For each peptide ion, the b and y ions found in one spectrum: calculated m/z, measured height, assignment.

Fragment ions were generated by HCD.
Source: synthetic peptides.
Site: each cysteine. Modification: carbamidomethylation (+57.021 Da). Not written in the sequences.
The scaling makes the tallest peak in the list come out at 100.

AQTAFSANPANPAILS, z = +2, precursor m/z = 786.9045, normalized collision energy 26
200.103 27 b(2)
219.134 92 y(2)
301.151 26 b(3)
332.218 16 y(3)
372.188 23 b(4)
500.308 100 y(5)
519.256 46 b(5)
606.288 10 b(6)
614.351 9 y(6)
782.441 58 y(8)
791.368 50 b(8)
896.484 8 y(9)
959.458 24 b(10)
1054.553 12 y(11)
1073.501 99 b(11)
1241.591 56 b(13)
1354.675 31 b(14)

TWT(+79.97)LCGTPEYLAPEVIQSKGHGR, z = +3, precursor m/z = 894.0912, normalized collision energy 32
175.119 4 y(1)
232.140 7 y(2)
288.134 25 b(2)
426.221 13 y(4)
469.148 13 b(3)
491.283 4 y(9)^2
604.331 45 y(11)^2
639.849 14 y(12)^2
641.348 13 y(6)
696.391 7 y(13)^2
769.406 18 y(7)
777.923 9 y(14)^2
882.490 19 y(8)
890.971 57 y(16)^2
941.495 10 y(17)^2
970.005 18 y(18)^2
981.559 9 y(9)
1050.021 32 y(19)^2
1106.563 8 y(20)^2
1110.601 7 y(10)
1207.654 100 y(11)
1278.691 33 y(12)
1391.775 12 y(13)

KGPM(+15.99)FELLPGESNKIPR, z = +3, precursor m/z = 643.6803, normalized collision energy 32
175.119 5 y(1)
272.172 16 y(2)
314.200 2 y(5)^2
353.665 6 b(6)^2
357.716 7 y(6)^2
385.256 9 y(3)
410.207 2 b(7)^2
422.238 3 y(7)^2
430.212 2 b(4)
450.749 5 y(8)^2
466.749 1 b(8)^2
499.275 100 y(9)^2
513.351 6 y(4)
555.817 5 y(10)^2
577.280 3 b(5)
612.359 1 y(11)^2
627.394 6 y(5)
706.323 13 b(6)
714.426 12 y(6)
750.414 2 y(13)^2
819.407 28 b(7)
843.468 4 y(7)
900.490 12 y(8)
900.969 1 y(16)^2
932.491 20 b(8)
997.543 41 y(9)
1110.627 1 y(10)

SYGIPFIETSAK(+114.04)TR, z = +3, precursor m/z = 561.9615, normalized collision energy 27
175.119 2 y(1)
251.103 14 b(2)
276.167 3 y(2)
308.124 27 b(3)
338.690 1 y(5)^2
389.214 2 y(6)^2
421.208 6 b(4)
510.278 2 y(8)^2
518.305 6 y(3)
583.812 2 y(9)^2
589.342 8 y(4)
632.338 100 y(10)^2
665.329 4 b(6)
676.374 14 y(5)
688.880 3 y(11)^2
717.391 5 y(12)^2
777.421 20 y(6)
778.413 7 b(7)
906.464 23 y(7)
907.456 10 b(8)
1019.548 15 y(8)
1166.616 4 y(9)
1263.669 2 y(10)

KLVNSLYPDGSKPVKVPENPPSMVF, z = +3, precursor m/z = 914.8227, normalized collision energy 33
166.086 19 y(1)
242.186 11 b(2)
265.155 20 y(2)
341.255 20 b(3)
455.298 5 b(4)
542.330 8 b(5)
580.280 10 y(5)
655.414 30 b(6)
677.333 100 y(6)
700.383 3 b(13)^2
749.917 2 b(14)^2
813.964 6 b(15)^2
818.477 63 b(7)
863.499 18 b(16)^2
912.025 4 b(17)^2
976.546 5 b(18)^2
1017.471 8 y(9)
1030.557 15 b(9)
1033.568 19 b(19)^2
1082.094 3 b(20)^2
1087.578 4 b(10)
1174.610 10 b(11)
1239.657 3 b(23)^2
1302.705 4 b(12)
1440.755 2 y(13)

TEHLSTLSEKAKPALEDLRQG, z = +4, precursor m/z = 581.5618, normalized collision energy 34
204.098 5 y(2)
231.098 17 b(2)
360.199 14 y(3)
368.156 53 b(3)
473.283 100 y(4)
481.241 22 b(4)
499.767 27 y(9)^2
514.614 16 y(14)^3
552.309 14 y(15)^3
563.814 9 y(10)^2
585.992 6 y(16)^3
588.310 71 y(5)
599.333 14 y(11)^2
615.002 14 y(17)^3
652.697 13 y(18)^3
655.349 5 b(18)^3
663.380 20 y(12)^2
669.320 20 b(6)
698.383 31 y(19)^3
717.353 82 y(6)
727.902 7 y(13)^2
747.402 11 b(14)^2
771.418 38 y(14)^2
782.404 6 b(7)
830.437 32 y(7)
901.474 19 y(8)
922.000 17 y(17)^2
978.542 5 y(18)^2
998.527 87 y(9)
1197.659 5 y(11)

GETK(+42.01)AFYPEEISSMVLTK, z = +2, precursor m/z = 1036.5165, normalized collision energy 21
248.160 3 y(2)
361.245 6 y(3)
458.225 6 b(4)
460.313 2 y(4)
529.262 20 b(5)
676.330 27 b(6)
678.385 1 y(6)
765.417 6 y(7)
839.393 47 b(7)
878.502 3 y(8)
892.961 8 y(15)^2
943.484 8 y(16)^2
1007.544 3 y(9)
1233.640 100 y(11)
1307.615 2 b(11)
1396.703 41 y(12)
1543.771 27 y(13)
1614.808 14 y(14)
1711.788 2 b(15)

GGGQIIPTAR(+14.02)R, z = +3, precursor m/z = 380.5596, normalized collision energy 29
115.050 17 b(2)
172.072 7 b(3)
175.119 11 y(1)
259.164 1 y(4)^2
300.130 5 b(4)
307.690 100 y(5)^2
364.232 56 y(6)^2
420.774 54 y(7)^2
484.804 8 y(8)^2
513.314 11 y(9)^2
517.320 2 y(4)
614.373 29 y(5)
727.457 1 y(6)